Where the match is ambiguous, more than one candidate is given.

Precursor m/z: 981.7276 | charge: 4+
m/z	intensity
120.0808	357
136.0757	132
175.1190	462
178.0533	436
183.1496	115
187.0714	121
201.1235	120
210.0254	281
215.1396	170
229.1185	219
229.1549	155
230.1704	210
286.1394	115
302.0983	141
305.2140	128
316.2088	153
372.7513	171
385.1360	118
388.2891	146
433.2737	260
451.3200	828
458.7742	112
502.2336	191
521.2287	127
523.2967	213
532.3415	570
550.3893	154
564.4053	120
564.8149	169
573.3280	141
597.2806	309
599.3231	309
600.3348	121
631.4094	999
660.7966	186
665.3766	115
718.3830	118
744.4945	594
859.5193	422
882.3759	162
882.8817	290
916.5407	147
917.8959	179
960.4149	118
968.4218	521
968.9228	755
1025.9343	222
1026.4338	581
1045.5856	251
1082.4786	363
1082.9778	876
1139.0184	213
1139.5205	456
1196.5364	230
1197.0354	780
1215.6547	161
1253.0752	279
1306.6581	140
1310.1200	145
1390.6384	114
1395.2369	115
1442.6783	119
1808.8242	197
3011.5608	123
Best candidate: [TMTpro]-QVVIDGETC[Carbamidomethyl]LLDILDTAGQEEYSAMRDQYMR
Conf.: confident, 99%
Mods: a TMTpro tag on the N-terminus and carbamidomethylation on C9
Monoisotopic mass: 3922.8712 Da
Precursor error: +2.6 ppm
Bond coverage: 19 of 30
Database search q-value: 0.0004
Order not shown by the fragments: T8-C9, G18-E21, Y22-D27, Q28-M30
Identified fragments: 136.0757 (Imm-Y) | 175.1190 (y1) | 187.0714 (int GE) | 201.1235 (int ID-CO) | 229.1185 (int ID) | 286.1394 (int IDG) | 302.0983 (int DGE) | 305.2140 (intact tag) | 433.2737 (b1) | 502.2336 (int C[Carbamidomethyl]LLD) | 532.3415 (b2) | 597.2806 (y4) | 631.4094 (b3) | 660.7966 (y10^2) | 744.4945 (b4) | 859.5193 (b5) | 882.3759 (y14^2) | 882.8817 (y14^2 M+1) | 916.5407 (b6) | 917.8959 (y15^2) | 968.4218 (y16^2) | 968.9228 (y16^2 M+1) | 1025.9343 (y17^2) | 1045.5856 (b7) | 1082.4786 (y18^2) | 1082.9778 (y18^2 M+1) | 1139.0184 (y19^2) | 1139.5205 (y19^2 M+1) | 1196.5364 (y20^2) | 1253.0752 (y21^2) | 1306.6581 (b9)

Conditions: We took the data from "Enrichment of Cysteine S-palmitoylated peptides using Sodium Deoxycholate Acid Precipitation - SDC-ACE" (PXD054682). Species listed for the study: Acyrthosiphon pisum and Mus musculus. Conditions of this sample: material: tissue membrane protein fraction (pooled TMT mix of six tissues); tmt channels: kidney, heart, brain, liver, brown adipose tissue, white adipose tissue (2 replicates each), tissue mixture; extract: SDC-ACE enriched de-palmitoylated peptides; method: TMTpro labelling, high pH RP fractionation, Orbitrap Exploris 480, HCD; fraction: high pH fraction 04. The protease here was trypsin. Dissociation method: HCD.